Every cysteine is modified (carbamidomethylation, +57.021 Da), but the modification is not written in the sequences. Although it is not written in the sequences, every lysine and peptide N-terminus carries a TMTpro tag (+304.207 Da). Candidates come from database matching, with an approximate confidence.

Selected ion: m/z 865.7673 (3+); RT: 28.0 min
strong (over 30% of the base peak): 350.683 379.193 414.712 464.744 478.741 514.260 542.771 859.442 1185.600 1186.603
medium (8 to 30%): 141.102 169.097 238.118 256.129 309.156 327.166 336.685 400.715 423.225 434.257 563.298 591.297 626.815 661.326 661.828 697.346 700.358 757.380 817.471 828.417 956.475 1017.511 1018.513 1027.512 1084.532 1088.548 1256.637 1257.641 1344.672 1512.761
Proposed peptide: EEHGAQAGPASAPASAPAQGSPFR
How sure: firm, 99%
Theoretical neutral mass: 2594.2798 Da; Mass error: +0.1 ppm; Backbone bonds with an ion: 15 of 23; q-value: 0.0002; Neutral mass: 2594.280 Da
Matched peaks:
| m/z | ion |
|---|---|
| 141.10 | internal-PA-CO |
| 169.10 | internal-PA |
| 238.12 | internal-PAS-H2O |
| 256.13 | internal-PAS |
| 327.17 | internal-PASA |
| 350.68 | b3^2+ |
| 379.19 | b4^2+ |
| 414.71 | b5^2+ |
| 434.26 | b1 |
| 478.74 | b6^2+ |
| 514.26 | b7^2+ |
| 542.77 | b8^2+ |
| 563.30 | b2 |
| 591.30 | b9^2+ |
| 626.82 | b10^2+ |
| 661.33 | b11-H2O^2+ |
| 661.83 | b11-H2O^2+ 13C |
| 700.36 | b3 |
| 757.38 | b4 |
| 828.42 | b5 |
| 859.44 | y8 |
| 956.48 | b6 |
| 1017.51 | y10 |
| 1018.51 | y10 13C |
| 1027.51 | b7 |
| 1084.53 | b8 |
| 1088.55 | y11 |
| 1185.60 | y12 |
| 1186.60 | y12 13C |
| 1256.64 | y13 |
| 1257.64 | y13 13C |

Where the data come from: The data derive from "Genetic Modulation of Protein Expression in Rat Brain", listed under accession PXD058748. The sample was obtained from Rattus norvegicus. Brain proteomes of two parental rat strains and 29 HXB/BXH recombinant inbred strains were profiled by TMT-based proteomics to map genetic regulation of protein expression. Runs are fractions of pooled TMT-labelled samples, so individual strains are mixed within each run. Conditions of this sample: material: whole brain. Proteolysis: trypsin. Fragmentation was carried out by HCD, with Orbitrap Fusion as the instrument.